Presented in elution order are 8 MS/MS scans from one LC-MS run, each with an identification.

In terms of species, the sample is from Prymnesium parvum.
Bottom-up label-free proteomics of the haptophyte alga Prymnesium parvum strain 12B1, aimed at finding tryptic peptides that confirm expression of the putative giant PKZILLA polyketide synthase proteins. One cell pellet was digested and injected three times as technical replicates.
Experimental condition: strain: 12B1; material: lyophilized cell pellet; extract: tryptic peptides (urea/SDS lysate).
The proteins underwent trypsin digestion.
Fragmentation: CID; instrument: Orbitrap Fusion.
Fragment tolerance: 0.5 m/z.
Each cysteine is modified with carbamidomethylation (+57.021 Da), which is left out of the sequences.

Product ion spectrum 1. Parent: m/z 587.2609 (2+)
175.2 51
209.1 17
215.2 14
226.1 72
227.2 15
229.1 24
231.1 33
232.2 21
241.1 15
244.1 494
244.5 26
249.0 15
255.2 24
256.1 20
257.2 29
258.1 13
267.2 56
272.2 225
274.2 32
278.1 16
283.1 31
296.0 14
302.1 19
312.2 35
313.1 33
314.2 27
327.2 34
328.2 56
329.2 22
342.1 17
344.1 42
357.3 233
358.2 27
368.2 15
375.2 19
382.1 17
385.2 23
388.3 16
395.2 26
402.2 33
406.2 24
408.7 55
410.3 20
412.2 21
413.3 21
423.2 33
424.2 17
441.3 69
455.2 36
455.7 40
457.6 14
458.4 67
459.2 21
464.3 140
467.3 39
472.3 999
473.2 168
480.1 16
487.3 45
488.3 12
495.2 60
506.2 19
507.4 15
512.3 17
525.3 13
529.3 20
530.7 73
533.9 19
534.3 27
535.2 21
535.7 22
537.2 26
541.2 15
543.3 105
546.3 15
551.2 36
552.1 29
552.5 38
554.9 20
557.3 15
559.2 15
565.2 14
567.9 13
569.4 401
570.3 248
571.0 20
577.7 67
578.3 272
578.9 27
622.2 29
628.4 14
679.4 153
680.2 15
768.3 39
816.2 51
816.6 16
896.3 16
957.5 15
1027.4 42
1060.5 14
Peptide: IDEHGSEQMK [99%]
Molecular formula: C47H76N14O19S | Bond coverage: 4 of 9 | Protein match: B30.2/SPRY domain-containing protein (AB1Y20_019703, A0AB34JRU4)
Annotated peaks: {"578.3": "prec-H2O++", "679.4": "y6", "464.3": "y8-H2O++", "495.2": "b4", "1027.4": "b9", "768.3": "b7", "467.3": "a4", "534.3": "b5-H2O", "229.1": "b2", "406.2": "y3"}

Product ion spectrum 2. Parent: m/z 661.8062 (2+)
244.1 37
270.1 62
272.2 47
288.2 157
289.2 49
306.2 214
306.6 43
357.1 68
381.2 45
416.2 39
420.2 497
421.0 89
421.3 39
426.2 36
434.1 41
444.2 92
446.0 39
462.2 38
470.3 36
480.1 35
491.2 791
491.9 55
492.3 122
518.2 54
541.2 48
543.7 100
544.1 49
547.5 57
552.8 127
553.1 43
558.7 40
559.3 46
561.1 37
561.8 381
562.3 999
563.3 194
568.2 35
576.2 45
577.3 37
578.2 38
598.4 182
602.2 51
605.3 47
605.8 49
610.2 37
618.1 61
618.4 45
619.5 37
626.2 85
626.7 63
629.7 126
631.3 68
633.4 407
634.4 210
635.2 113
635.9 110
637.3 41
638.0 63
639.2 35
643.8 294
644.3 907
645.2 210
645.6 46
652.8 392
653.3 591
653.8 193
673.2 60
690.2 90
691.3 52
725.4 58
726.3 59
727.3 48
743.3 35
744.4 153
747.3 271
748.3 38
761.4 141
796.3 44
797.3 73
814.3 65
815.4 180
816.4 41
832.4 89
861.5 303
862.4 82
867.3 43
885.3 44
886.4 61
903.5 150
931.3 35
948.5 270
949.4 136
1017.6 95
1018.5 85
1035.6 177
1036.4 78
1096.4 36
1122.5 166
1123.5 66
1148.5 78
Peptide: LSSSSNNAAANMR [99%]
Molecular formula: C50H87N19O21S | Bond coverage: 11 of 12 | Protein match: Non-specific serine/threonine protein kinase (AB1Y20_010454, A0AB34IS01)
Annotated peaks: {"562.3": "y5", "491.2": "y4", "653.3": "prec-H2O++", "420.2": "y3", "633.4": "y6", "561.8": "y11++", "861.5": "y8", "747.3": "y7", "948.5": "y9", "306.2": "y2", "634.4": "y6 isotope", "563.3": "y5 isotope", "815.4": "b9-NH3", "1035.6": "y10", "1122.5": "y11", "288.2": "b3", "744.4": "b8-NH3", "903.5": "b10", "761.4": "b8", "949.4": "y9 isotope", "552.8": "y11-H2O++", "1017.6": "b11", "444.2": "b5-H2O", "690.2": "b7", "832.4": "b9", "862.4": "y8 isotope", "1148.5": "b12", "1036.4": "y10 isotope", "1123.5": "y11 isotope", "814.3": "b9-H2O", "886.4": "b10-NH3", "673.2": "b7-NH3", "691.3": "b7 isotope", "559.3": "b6-NH3", "816.4": "b9-NH3 isotope", "462.2": "b5", "748.3": "y7 isotope", "743.3": "b8-H2O"}

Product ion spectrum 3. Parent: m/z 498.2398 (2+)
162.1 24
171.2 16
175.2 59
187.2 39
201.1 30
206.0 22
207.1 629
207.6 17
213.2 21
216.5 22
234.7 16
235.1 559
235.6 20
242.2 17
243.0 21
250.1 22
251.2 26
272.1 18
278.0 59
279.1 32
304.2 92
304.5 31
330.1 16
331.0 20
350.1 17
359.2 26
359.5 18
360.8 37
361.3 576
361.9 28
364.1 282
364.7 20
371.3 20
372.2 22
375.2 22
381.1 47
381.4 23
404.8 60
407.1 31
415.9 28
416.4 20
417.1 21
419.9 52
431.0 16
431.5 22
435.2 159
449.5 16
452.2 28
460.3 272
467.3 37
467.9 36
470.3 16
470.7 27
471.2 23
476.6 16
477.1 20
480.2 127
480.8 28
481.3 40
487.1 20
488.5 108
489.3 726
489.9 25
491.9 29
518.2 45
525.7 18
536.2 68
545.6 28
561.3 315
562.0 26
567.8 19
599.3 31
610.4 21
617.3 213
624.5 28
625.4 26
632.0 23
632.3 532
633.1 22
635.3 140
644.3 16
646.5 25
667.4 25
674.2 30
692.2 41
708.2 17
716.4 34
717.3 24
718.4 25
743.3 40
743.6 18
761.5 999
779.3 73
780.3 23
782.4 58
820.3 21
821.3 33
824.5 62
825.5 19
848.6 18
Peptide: SFEATVGER [99%]
Molecular formula: C42H66N12O16 | Bond coverage: 7 of 8 | Protein match: GrpE protein homolog (AB1Y20_021908, A0AB34JGC2)
Annotated peaks: {"761.5": "y7", "489.3": "prec-H2O++", "207.1": "a2", "361.3": "y3", "235.1": "b2", "632.3": "y6", "561.3": "y5", "364.1": "b3", "460.3": "y4", "617.3": "b6-H2O", "435.2": "b4", "635.3": "b6", "304.2": "y2", "536.2": "b5", "175.2": "y1", "518.2": "b5-H2O", "692.2": "b7", "821.3": "b8", "633.1": "y6 isotope"}

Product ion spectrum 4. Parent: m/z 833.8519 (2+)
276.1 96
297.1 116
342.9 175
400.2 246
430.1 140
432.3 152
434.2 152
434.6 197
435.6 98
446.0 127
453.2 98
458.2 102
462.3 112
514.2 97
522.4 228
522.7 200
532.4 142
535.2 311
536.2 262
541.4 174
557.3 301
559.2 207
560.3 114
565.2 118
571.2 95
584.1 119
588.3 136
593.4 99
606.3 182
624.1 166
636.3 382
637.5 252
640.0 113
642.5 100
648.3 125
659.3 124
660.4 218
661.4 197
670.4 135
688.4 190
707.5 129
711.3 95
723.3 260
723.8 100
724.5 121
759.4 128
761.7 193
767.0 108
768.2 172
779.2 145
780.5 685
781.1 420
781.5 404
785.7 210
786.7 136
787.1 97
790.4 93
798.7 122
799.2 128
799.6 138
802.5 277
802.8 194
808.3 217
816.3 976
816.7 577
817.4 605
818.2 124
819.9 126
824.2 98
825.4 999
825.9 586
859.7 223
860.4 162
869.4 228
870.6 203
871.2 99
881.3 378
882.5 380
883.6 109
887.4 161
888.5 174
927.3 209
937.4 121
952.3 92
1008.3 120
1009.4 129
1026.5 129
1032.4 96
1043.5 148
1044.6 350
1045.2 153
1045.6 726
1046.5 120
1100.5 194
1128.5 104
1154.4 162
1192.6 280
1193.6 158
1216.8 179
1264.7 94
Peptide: GTDMAM(ox)YTGSTTGTTR [90%]; or GTDM(ox)AMYTGSTTGTTR [10%]
Molecular formula: C65H107N19O28S2 | Bond coverage: 8 of 15 | Protein match: Uncharacterized protein (AB1Y20_020855, A0AB34JUR4)
Annotated peaks (best match): {"780.5": "y8", "636.3": "y6", "881.3": "y9", "1044.6": "y10", "535.2": "y5", "723.3": "y7", "869.4": "b8-H2O", "768.2": "b7-H2O", "887.4": "b8", "434.2": "y4", "458.2": "b5-H2O", "276.1": "y2"}

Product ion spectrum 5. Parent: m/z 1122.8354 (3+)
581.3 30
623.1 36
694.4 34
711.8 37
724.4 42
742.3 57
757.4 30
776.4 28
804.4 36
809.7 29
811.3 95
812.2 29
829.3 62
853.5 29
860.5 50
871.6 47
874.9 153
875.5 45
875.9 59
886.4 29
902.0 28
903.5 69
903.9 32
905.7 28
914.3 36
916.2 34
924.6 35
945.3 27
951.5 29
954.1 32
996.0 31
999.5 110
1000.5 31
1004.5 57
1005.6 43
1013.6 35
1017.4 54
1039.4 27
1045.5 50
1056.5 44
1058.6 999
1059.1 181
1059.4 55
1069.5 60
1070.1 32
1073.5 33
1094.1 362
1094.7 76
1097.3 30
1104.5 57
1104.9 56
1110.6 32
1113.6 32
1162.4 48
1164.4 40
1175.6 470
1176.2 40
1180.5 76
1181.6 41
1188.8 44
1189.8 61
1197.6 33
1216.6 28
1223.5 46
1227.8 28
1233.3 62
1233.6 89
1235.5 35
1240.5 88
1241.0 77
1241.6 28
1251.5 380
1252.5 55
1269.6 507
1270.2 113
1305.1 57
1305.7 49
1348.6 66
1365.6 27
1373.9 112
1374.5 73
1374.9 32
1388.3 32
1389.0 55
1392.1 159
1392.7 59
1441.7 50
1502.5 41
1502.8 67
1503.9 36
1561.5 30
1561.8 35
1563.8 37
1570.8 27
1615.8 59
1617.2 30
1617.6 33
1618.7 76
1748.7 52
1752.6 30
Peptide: SYAYVSSAGMYAPPSDAIIGETCDCKPTAQR [90%]
Molecular formula: C143H220N38O50S3 | Bond coverage: 8 of 30 | Protein match: NAD-dependent epimerase/dehydratase domain-containing protein (AB1Y20_012869, A0AB34IJV8)
Annotated peaks: {"1058.6": "y19++", "1269.6": "y23++", "1175.6": "y21++", "1251.5": "b12", "1094.1": "y20++ or y30+++", "1392.1": "y26++", "999.5": "b10-H2O", "811.3": "b8-H2O", "1233.6": "b12-H2O", "1180.5": "b11", "829.3": "b8", "1305.1": "y24++", "1252.5": "b12 isotope", "1017.4": "b10", "1181.6": "b11 isotope", "1000.5": "b10-H2O isotope", "812.2": "b8-H2O isotope", "886.4": "b9", "1365.6": "y11"}

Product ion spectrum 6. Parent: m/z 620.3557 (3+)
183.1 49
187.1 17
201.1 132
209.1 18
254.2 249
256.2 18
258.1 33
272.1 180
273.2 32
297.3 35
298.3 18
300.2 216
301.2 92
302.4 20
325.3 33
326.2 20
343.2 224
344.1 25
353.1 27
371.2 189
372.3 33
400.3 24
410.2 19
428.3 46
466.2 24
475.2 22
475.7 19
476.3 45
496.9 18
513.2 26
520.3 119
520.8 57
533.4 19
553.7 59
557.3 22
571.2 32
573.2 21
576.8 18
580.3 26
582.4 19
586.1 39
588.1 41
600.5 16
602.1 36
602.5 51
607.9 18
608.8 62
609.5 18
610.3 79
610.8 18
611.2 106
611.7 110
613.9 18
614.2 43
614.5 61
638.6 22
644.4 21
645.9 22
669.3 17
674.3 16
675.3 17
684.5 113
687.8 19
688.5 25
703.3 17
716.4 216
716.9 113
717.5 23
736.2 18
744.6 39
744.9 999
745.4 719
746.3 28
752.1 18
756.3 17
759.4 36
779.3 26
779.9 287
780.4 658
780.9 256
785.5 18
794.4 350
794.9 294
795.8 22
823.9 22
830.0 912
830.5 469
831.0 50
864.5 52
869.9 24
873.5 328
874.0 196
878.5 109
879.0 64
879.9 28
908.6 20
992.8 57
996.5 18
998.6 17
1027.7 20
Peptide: LSAVGGSFLETLPAQLKK [99%]
Molecular formula: C85H143N21O25 | Bond coverage: 7 of 17 | Protein match: O-methyltransferase C-terminal domain-containing protein (AB1Y20_009594, A0AB34K5E3)
Annotated peaks: {"744.9": "y14++", "830.0": "y16++", "794.4": "y15++", "873.5": "y17++", "254.2": "b3-H2O", "716.4": "y13++", "371.2": "b4", "272.1": "b3", "201.1": "b2", "684.5": "y6", "183.1": "b2-H2O", "428.3": "b5", "372.3": "b4 isotope", "644.4": "y11++"}

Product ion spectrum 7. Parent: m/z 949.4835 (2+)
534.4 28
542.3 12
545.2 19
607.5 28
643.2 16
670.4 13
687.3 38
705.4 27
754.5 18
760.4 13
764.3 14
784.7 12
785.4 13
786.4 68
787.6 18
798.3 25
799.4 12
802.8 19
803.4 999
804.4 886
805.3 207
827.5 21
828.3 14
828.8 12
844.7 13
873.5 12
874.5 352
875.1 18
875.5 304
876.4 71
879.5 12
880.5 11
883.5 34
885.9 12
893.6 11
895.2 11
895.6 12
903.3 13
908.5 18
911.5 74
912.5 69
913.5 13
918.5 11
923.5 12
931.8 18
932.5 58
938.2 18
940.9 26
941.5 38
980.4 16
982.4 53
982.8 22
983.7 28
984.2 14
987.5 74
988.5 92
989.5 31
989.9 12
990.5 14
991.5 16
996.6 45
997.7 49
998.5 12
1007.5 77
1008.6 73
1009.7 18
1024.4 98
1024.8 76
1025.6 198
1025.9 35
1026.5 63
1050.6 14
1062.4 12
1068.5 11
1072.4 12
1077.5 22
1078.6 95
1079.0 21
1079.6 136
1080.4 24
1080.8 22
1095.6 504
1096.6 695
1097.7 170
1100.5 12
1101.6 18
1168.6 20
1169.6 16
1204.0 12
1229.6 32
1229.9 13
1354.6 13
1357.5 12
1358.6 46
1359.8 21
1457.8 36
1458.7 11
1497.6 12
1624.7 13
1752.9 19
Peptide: VNEVVEQLLAPGDMQQK [90%]
Molecular formula: C81H136N22O28S | Bond coverage: 5 of 16 | Protein match: Uncharacterized protein (AB1Y20_020885, A0AB34JUU1)
Annotated peaks: {"803.4": "y7", "1095.6": "b10", "874.5": "y8", "1024.4": "b9", "1078.6": "b10-NH3", "1007.5": "b9-NH3", "987.5": "y9", "911.5": "b8", "786.4": "y7-NH3", "996.6": "a9", "883.5": "a8", "534.4": "y4", "798.3": "b7", "1077.5": "b10-H2O", "787.6": "y7-NH3 isotope", "799.4": "b7 isotope"}

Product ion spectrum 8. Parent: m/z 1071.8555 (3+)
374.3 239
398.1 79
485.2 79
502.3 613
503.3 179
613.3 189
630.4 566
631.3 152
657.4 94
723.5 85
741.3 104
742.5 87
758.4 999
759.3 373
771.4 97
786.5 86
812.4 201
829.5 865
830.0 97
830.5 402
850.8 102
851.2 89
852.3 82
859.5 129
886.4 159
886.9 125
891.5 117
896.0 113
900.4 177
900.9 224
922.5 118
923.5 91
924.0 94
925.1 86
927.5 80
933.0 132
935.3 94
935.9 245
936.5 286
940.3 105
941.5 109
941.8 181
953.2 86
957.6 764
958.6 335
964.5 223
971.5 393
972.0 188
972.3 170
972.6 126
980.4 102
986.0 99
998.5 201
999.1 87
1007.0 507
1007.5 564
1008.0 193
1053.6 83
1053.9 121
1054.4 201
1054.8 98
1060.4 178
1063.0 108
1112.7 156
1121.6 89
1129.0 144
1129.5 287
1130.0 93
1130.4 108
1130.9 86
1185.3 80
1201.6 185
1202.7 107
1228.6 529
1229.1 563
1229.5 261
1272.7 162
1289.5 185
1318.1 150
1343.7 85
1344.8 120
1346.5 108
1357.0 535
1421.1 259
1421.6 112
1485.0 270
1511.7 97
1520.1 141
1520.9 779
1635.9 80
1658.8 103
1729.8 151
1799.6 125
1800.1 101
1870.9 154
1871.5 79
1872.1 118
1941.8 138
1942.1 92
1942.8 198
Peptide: AAVPALGGPGGSADSSYQAAAAAAMLQAQQQQAR [90%]
Molecular formula: C134H217N43O47S | Bond coverage: 16 of 33 | Protein match: SAM domain-containing protein (AB1Y20_022936, A0AB34JF68)
Annotated peaks: {"758.4": "y6", "829.5": "y7", "957.6": "y8", "502.3": "y4", "630.4": "y5", "1007.5": "b24++", "1229.1": "b28++", "1357.0": "b30++", "971.5": "b23++", "759.3": "y6 isotope", "958.6": "y8 isotope", "1485.0": "b32++", "1421.1": "b31++", "935.9": "b22++", "374.3": "y3", "900.9": "b21++", "812.4": "y7-NH3", "613.3": "y5-NH3", "1201.6": "y10", "1289.5": "y26++", "503.3": "y4 isotope", "1272.7": "y11", "1870.9": "b22", "631.3": "y5 isotope", "1318.1": "y27++", "1129.0": "b26++", "1520.1": "b33++", "891.5": "b21-H2O++", "1346.5": "y28++", "1202.7": "y10 isotope", "1800.1": "b21", "1942.1": "b23", "1121.6": "b14", "1343.7": "y12", "1053.6": "y9-NH3", "485.2": "y4-NH3"}